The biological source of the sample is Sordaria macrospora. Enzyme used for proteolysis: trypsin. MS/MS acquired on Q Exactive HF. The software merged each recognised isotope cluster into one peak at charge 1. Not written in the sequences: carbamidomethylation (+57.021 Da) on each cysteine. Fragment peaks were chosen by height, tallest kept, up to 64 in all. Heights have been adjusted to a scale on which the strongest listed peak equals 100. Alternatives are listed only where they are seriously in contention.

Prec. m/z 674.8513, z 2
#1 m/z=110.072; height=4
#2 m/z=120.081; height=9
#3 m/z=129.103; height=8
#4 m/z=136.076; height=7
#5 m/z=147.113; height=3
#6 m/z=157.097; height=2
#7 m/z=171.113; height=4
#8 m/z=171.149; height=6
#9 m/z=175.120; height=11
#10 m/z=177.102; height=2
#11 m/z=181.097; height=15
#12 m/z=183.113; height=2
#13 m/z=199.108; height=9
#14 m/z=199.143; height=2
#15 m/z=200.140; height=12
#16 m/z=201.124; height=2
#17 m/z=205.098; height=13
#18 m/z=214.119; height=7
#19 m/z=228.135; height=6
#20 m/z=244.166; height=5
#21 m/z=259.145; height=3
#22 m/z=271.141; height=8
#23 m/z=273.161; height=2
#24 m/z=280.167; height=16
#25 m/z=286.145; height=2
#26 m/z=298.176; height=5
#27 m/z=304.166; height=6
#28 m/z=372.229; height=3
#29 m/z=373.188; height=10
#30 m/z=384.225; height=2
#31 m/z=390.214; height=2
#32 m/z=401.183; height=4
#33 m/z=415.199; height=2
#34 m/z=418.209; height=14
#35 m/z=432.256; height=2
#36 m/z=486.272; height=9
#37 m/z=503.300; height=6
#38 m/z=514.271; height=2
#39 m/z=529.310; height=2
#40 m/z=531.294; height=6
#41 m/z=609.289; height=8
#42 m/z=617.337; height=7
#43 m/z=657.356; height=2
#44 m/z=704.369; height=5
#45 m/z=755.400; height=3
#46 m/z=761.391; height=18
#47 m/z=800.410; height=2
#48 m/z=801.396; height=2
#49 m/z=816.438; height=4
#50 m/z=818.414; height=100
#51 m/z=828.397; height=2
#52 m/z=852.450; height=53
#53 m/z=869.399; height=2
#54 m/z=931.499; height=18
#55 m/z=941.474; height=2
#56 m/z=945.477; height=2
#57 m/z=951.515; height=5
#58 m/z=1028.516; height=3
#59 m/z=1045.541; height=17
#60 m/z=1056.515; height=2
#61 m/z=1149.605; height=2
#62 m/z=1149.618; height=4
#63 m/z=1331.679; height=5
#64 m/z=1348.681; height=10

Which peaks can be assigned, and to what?
120.081 imm(F) | 129.103 internal GV-CO | 157.097 internal GV | 171.113 internal IG | 175.120 y1 | 177.102 a2 | 200.140 internal NI-CO | 205.098 b2 | 214.119 internal VN | 228.135 internal NI | 271.141 internal GVN | 304.166 b3 | 384.225 internal GVNI | 390.214 a4 | 401.183 b4-NH3 | 418.209 b4 | 432.256 y4 | 503.300 a5 | 514.271 b5-NH3 | 531.294 b5 | 617.337 y6 | 704.369 y7 | 761.391 y8 | 800.410 y9-H2O | 818.414 y9 | 931.499 y10 | 1028.516 y11-NH3 | 1045.541 y11

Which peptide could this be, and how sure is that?
FGVNIGGSGQSAVR
Posterior probability: 99%

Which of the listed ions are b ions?
b2, b3, b4 and b5.

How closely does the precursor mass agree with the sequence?
The calculated m/z comes out at 674.8520, for an error of -1.1 ppm.